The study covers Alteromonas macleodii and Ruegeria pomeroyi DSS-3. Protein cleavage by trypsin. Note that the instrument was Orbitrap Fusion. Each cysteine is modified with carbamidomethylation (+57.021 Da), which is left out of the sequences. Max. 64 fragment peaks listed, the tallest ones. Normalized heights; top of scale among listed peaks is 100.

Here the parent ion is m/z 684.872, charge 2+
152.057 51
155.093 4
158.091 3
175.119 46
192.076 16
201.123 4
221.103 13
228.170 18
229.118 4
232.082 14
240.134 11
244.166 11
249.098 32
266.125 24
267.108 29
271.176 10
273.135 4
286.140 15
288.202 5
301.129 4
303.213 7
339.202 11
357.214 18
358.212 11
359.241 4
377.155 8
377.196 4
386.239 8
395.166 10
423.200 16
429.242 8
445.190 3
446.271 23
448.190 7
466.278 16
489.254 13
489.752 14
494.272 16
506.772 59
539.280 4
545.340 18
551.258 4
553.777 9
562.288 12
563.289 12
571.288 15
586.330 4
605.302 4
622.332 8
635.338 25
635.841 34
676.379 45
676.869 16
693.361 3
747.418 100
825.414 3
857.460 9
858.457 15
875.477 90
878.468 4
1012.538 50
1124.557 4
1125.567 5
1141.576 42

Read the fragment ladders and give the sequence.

The precursor sits at m/z 684.872 with charge 2+, so the neutral mass is 1367.729 Da.

For the y series, read from the C-terminus and start from water plus a proton (19.018):
y1 175.119: +156.101 = R
y2 288.202: +113.083 = L/I
y3 359.241: +71.039 = A
y4 446.271: +87.030 = S
y5 545.340: +99.069 = V
y6 676.379: +131.039 = M
y7 747.418: +71.039 = A
y8 875.477: +128.059 = Q
y9 1012.538: +137.061 = H
y10 1141.576: +129.038 = E
Remaining mass between the last y ion and MH+: 227.16 = maybe K + V; order not shown

b series read N-terminus first; origin at a proton (1.007):
b2 228.170: +227.163 = maybe K + V; order not shown
b3 357.214: +129.044 = E
b4 494.272: +137.058 = H
b5 622.332: +128.060 = Q
b6 693.361: +71.029 = A

These singly charged ions give only part of the sequence: [227.163]EHQAMVSALR. L = Leu or Ile.

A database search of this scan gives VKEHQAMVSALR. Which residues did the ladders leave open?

227.163: VK, 227.163 by calculation
The whole peptide comes to 1367.734 Da, against 1367.729 measured.

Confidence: 99%
Ion assignments:
158.091: y1-NH3
175.119: y1
228.170: b2
249.098: int EH-H2O
266.125: int HQ
267.108: int EH
271.176: y2-NH3
288.202: y2
339.202: b3-H2O
357.214: b3
359.241: y3
377.155: int EHQ-H2O
395.166: int EHQ
429.242: y4-NH3
446.271: y4
466.278: a4
494.272: b4
506.772: y9²⁺
545.340: y5
562.288: y10-H2O²⁺
571.288: y10²⁺
605.302: b5-NH3
622.332: b5
635.338: y11²⁺
635.841: y11²⁺ 13C
676.379: y6
693.361: b6
747.418: y7
857.460: y8-H2O
858.457: y8-NH3
875.477: y8
1012.538: y9
1124.557: y10-NH3
1125.567: y10-NH3 13C
1141.576: y10